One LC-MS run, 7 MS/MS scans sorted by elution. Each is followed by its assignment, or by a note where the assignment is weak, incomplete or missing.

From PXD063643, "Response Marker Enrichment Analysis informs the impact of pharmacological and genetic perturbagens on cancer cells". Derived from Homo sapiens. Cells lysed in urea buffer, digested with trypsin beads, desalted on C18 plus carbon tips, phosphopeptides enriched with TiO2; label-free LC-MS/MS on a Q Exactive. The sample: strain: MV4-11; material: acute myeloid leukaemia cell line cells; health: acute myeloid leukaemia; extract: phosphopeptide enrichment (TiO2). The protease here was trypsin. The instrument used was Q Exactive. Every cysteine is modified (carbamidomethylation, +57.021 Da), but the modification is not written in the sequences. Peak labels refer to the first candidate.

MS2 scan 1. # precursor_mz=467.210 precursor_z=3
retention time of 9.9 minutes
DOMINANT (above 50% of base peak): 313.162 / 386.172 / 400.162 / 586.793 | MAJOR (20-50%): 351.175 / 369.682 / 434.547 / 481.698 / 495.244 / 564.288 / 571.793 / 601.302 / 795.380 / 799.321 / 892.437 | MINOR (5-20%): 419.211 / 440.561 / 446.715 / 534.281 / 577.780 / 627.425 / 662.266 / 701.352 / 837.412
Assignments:
ion	m/z
b3-H3PO4+	313.162
b7-H3PO4++	351.175
y5++	369.682
b7++	400.162
precursor-H3PO4+++	434.547
y7++	446.715
b8++	481.698
y8++	495.244
b6-H3PO4+	564.288
y4+	601.302
b6+	662.266
b7-H3PO4+	701.352
y6+	795.380
b7+	799.321
y7+	892.437
Peptide: RSS[+79.9663]PPGHYYQK
P(correct): 75%
Next best: RS[+79.9663]SPPGHYYQK [20%]

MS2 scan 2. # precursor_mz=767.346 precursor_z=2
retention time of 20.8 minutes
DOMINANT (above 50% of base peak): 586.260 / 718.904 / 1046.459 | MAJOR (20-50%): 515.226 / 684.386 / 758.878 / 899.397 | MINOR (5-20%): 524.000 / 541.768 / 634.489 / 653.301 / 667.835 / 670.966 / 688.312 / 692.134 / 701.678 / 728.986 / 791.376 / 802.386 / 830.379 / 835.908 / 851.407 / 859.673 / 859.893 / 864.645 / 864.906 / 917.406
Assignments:
ion	m/z
y8-NH3++	515.226
y6+	802.386
y7-H2O+	899.397
y7+	917.406
y8+	1046.459
Peptide: ELGSTEDIYLAS[+79.9663]R
P(correct): 45%
Next best: ELGSTEDIY[+79.9663]LASR [45%]

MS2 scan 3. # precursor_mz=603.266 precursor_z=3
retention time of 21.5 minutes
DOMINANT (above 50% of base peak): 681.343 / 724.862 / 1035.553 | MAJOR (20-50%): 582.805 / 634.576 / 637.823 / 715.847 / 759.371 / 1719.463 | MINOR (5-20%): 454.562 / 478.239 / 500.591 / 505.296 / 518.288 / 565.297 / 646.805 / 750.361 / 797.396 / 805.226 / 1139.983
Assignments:
ion	m/z
y9++	518.288
y5+	565.297
y10++	582.805
y11-H2O++	637.823
y12-H3PO4++	681.343
y13-H3PO4++	724.862
y9+	1035.553
Peptide: SSSSS[+79.9663]QESLNRPFSSK
P(correct): 80%
Next best: SSSS[+79.9663]SQESLNRPFSSK [5%]

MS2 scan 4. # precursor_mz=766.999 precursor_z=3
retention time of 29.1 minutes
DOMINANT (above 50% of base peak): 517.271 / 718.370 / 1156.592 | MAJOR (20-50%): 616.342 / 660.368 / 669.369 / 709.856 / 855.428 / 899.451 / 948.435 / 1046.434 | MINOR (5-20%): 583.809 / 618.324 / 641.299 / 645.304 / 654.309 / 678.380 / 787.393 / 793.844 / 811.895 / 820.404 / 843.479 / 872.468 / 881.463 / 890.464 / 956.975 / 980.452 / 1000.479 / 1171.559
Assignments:
ion	m/z
y5+	517.271
y6+	616.342
y8+	843.479
y17-H3PO4++	855.428
y11+	1156.592
Peptide: DSSDSADGRAT[+79.9663]PSENLVPSSAR
P(correct): 45%
Next best: DSSDS[+79.9663]ADGRATPSENLVPSSAR [5%]

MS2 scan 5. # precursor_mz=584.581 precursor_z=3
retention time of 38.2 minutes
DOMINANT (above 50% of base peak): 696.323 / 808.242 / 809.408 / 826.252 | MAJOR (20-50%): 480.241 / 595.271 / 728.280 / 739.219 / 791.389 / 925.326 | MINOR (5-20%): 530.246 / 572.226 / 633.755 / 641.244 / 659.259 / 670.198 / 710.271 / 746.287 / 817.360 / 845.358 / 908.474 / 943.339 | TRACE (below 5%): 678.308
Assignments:
ion	m/z
y4+	480.241
b10-H3PO4++	530.246
b5-H3PO4+	572.226
y5+	595.271
b6-H3PO4+	659.259
b5+	670.198
y6-H2O+	678.308
y6+	696.323
b12++	710.271
b6-H2O+	739.219
b7-H3PO4+	746.287
y7-H2O+	791.389
y7+	809.408
b7-H2O+	826.252
b8-H3PO4+	845.358
y8+	908.474
b8-H2O+	925.326
b8+	943.339
Peptide: RES[+79.9663]CGSSVLTDFEGK
P(correct): 98%
Molecular formula: C68H111N20O30PS
Theoretical neutral mass: 1750.7233 Da
Share of listed intensity explained: 79%

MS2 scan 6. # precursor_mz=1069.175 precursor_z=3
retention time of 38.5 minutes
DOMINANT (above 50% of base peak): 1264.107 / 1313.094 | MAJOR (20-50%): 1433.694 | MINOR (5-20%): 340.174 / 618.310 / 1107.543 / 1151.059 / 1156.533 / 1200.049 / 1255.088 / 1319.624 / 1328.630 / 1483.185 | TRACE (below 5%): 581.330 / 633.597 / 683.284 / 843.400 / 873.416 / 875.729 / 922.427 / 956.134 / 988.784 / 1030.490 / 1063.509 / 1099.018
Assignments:
ion	m/z
b5+	581.330
y6+	618.310
y12++	683.284
precursor-NH3+++	1063.509
y22-H3PO4++	1107.543
y23-H3PO4++	1151.059
y22++	1156.533
y23++	1200.049
y25-H3PO4++	1264.107
y25++	1313.094
y26-H3PO4++	1328.630
y28-H3PO4++	1433.694
Peptide: QLPLEPESPSGQVGPRPAPPQEES[+79.9663]PSSEAK
P(correct): 85%
Molecular formula: C134H214N37O52P
Theoretical neutral mass: 3204.4976 Da
Share of listed intensity explained: 80%

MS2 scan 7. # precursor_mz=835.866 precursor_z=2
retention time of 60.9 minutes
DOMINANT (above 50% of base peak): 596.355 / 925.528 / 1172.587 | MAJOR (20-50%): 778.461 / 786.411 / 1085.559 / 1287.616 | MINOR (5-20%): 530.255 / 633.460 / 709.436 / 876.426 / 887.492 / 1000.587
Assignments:
ion	m/z
y5+	596.355
y6+	709.436
y7-H3PO4+	778.461
y7+	876.426
y8-H3PO4+	925.528
y9-H3PO4+	1085.559
y10-H3PO4+	1172.587
y11-H3PO4+	1287.616
Peptide: GDLDSCFS[+79.9663]LPNIPR
P(correct): 99%
Molecular formula: C68H108N19O26PS
Theoretical neutral mass: 1669.7171 Da
Share of listed intensity explained: 83%